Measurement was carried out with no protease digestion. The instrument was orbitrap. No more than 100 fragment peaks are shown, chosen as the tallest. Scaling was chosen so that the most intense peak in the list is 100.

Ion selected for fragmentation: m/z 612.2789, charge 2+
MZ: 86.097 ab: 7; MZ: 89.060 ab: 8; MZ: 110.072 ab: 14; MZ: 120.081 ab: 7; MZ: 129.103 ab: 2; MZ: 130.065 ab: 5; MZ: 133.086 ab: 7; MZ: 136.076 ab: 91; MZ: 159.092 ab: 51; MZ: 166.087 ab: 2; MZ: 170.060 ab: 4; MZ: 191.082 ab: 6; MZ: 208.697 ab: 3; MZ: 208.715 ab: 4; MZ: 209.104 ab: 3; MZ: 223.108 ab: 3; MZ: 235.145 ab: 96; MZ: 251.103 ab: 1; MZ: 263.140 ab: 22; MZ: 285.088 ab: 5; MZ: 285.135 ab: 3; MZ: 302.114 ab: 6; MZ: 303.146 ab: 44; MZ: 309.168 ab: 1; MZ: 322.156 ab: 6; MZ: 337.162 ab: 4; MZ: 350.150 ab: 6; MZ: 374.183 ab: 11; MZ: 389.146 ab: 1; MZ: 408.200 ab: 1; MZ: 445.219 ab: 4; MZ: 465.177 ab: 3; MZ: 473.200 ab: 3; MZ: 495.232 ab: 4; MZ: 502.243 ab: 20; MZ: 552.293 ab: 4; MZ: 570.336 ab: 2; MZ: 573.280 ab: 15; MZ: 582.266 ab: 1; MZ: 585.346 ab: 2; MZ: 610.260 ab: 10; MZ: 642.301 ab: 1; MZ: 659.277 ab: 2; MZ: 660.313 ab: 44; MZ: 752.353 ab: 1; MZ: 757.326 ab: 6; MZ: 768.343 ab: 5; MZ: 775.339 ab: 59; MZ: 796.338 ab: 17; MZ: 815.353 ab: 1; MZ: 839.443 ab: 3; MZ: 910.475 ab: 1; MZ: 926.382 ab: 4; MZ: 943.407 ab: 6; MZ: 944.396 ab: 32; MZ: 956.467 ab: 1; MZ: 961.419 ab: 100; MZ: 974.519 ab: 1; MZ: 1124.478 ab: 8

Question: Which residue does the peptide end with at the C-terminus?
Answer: F, phenylalanine.

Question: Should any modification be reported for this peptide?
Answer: The answer is no.

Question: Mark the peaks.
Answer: 110.072: imm. H, 120.081: imm. F, 136.076: imm. Y, 159.092: imm. W, 166.087: y1, 209.104: AH internal, 235.145: a2, 263.140: b2, 285.135: y2-H2O, 302.114: WD internal, 303.146: y2, 322.156: YW-CO internal, 337.162: GAAH internal, 350.150: YW internal, 374.183: y3, 389.146: WDS internal, 445.219: y4, 465.177: YWD internal, 502.243: y5, 573.280: y6, 642.301: y7-H2O, 660.313: y7, 757.326: y8-H2O, 775.339: y8, 943.407: y9-H2O, 961.419: y9, 1124.478: y10

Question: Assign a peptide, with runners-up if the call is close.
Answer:
1. VYWDSAGAAHF: 0.99

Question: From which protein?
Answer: Carbohydrate sulfotransferase 12 (CHST12, Q9NRB3), residues 24 to 34.